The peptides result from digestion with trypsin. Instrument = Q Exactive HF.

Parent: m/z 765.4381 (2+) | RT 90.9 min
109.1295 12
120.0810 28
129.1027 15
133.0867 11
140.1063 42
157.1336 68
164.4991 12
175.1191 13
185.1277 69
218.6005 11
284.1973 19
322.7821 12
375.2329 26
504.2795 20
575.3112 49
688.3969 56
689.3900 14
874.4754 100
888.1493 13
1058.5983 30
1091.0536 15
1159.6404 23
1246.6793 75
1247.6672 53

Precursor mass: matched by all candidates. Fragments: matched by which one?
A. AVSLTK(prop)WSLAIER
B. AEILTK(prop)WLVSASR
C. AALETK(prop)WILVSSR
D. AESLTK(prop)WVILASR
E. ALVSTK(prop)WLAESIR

E. For the b and y ions, the match counts are 5 for A, 1 for B, 1 for C, 1 for D and 11 for E.

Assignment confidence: highly likely
Matched peaks: a2 (157.13); y1 (175.12); b2 (185.13); b3 (284.20); y3 (375.23); y4 (504.28); y5 (575.31); y6 (688.40); y7 (874.48); y8 (1058.60); y9 (1159.64); y10 (1246.68)